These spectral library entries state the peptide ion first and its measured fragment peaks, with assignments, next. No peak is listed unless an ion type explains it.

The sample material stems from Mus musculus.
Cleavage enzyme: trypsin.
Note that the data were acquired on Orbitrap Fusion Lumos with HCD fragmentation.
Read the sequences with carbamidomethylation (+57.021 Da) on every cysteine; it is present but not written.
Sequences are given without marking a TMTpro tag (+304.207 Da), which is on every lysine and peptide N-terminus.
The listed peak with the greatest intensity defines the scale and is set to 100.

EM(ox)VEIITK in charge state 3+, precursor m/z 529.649
102.06[15] "Imm-E"
187.14[2] "internal IT-CO"
197.13[4] "internal IT-H2O"
199.18[6] "internal II-CO"
215.14[9] "internal IT"
225.12[2] "internal EI-H2O"
227.18[2] "internal II"
229.12[5] "internal VE"
243.13[1] "internal EI"
276.69[2] "y2^2"
305.21[11] "tag ion"
324.23[3] "y3-H2O^2"
406.26[2] "a1"
434.26[19] "b1"
451.32[50] "y1"
517.29[7] "b2-CH4SO"
534.36[3] "y2-H2O"
552.37[100] "y2"
563.29[1] "b2-H2O"
581.29[55] "b2"
616.36[6] "b3-CH4SO"
647.44[4] "y3-H2O"
652.37[6] "a3"
665.45[33] "y3"
680.36[40] "b3"
745.41[21] "b4-CH4SO"
778.54[10] "y4"
781.41[7] "a4"
809.40[76] "b4"
858.49[9] "b5-CH4SO"
889.57[1] "y5-H2O"
894.49[5] "a5"
904.47[2] "b5-H2O"
907.58[2] "y5"
922.49[29] "b5"
Probability correct: 99%

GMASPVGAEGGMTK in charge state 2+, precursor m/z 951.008
305.21[16] "tag ion"
362.24[23] "b1"
451.32[100] "y1"
465.28[11] "a2"
493.28[28] "b2"
564.32[28] "b3"
623.35[11] "a4"
633.34[12] "b4-H2O"
651.35[48] "b4"
797.45[30] "y5"
847.47[11] "b6"
926.49[19] "y6"
975.53[9] "b8"
1054.56[31] "y8"
1104.57[9] "b9"
1250.68[21] "y10"
Probability correct: 99%

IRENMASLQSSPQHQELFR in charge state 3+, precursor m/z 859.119
101.07[11] "Imm-Q"
104.05[8] "Imm-M"
110.07[20] "Imm-H"
175.12[33] "y1"
226.12[7] "internal PQ"
305.22[9] "tag ion"
322.19[7] "y2"
415.22[17] "y6^2"
435.27[20] "y3"
474.77[10] "b5^2"
510.29[20] "b6^2"
527.77[39] "y8^2"
544.80[12] "b7-H2O^2"
553.80[42] "b7^2"
564.31[19] "y4"
571.29[7] "y9^2"
601.34[14] "b8-H2O^2"
610.34[46] "b8^2"
669.84[9] "y11-H2O^2"
674.37[62] "b9^2"
675.34[9] "y5-NH3"
692.37[36] "y5"
708.88[26] "b10-H2O^2"
717.89[28] "b10^2"
752.40[32] "b11-H2O^2"
761.41[18] "b11^2"
800.46[15] "b4-NH3"
812.41[8] "y6-NH3"
829.43[47] "y6"
853.12[11] "p-H2O^3"
853.44[26] "p-NH3^3"
873.96[16] "b13^2"
940.46[8] "y7-NH3"
942.49[11] "b14^2"
957.49[12] "y7"
1037.52[8] "y8-NH3"
1054.54[100] "y8"
1071.03[12] "b16^2"
1078.60[11] "a7"
1106.60[22] "b7"
1141.58[34] "y9"
1191.68[18] "a8"
1192.61[12] "b18-NH3^2"
1219.68[19] "b8"
1228.61[72] "y10"
1319.74[6] "a9"
1339.64[6] "y11-NH3"
1347.74[10] "b9"
1356.67[30] "y11"
1469.74[10] "y12"
1493.81[15] "a11"
1521.80[14] "b11"
1556.78[9] "y13"
Probability correct: 99%

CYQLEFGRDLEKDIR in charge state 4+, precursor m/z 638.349
102.06[2] "Imm-E"
120.08[5] "Imm-F"
136.08[6] "Imm-Y"
175.12[16] "y1"
271.18[3] "y2-NH3"
288.20[100] "y2"
305.21[8] "tag ion"
465.25[9] "b1"
518.30[3] "y10^3"
539.33[8] "y6^2"
628.31[4] "b2"
694.89[3] "y9-NH3^2"
737.36[5] "b9^2"
755.06[62] "b13^3"
756.37[6] "b3"
768.42[4] "y10-NH3^2"
790.46[2] "internal DLEK"
832.95[3] "y11-NH3^2"
869.44[2] "b4"
998.49[3] "b5"
1043.57[2] "y14^2"
Probability correct: 99%

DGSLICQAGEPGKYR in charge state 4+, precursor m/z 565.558
101.07[2] "Imm-Q"
136.08[1] "Imm-Y"
175.12[5] "y1"
187.07[2] "internal GE"
274.12[2] "internal IC"
289.10[13] "internal CQ"
305.21[3] "tag ion"
308.86[1] "y5^3"
360.14[4] "internal CQA"
420.24[6] "b1"
454.27[4] "y5-NH3^2"
462.78[33] "y5^2"
477.26[5] "b2"
490.59[2] "y10^3"
527.30[3] "y6^2"
536.30[8] "a3"
546.29[17] "b3-H2O"
555.82[33] "y7^2"
591.33[42] "y8^2"
646.36[5] "y9-H2O^2"
646.85[15] "y9-NH3^2"
649.38[21] "a4"
655.36[27] "y9^2"
659.37[11] "b4-H2O"
677.38[100] "b4"
726.87[7] "y10-NH3^2"
735.38[44] "y10^2"
762.47[4] "a5"
790.46[30] "b5"
791.92[5] "y11^2"
907.53[3] "y5-NH3"
924.56[9] "y5"
950.49[6] "b6"
1110.62[3] "y7"
1132.56[2] "b8-NH3"
1149.59[2] "b8"
1150.59[2] "b8 isotope"
1151.59[3] "b8 2nd isotope"
1181.67[3] "y8"
Probability correct: 99%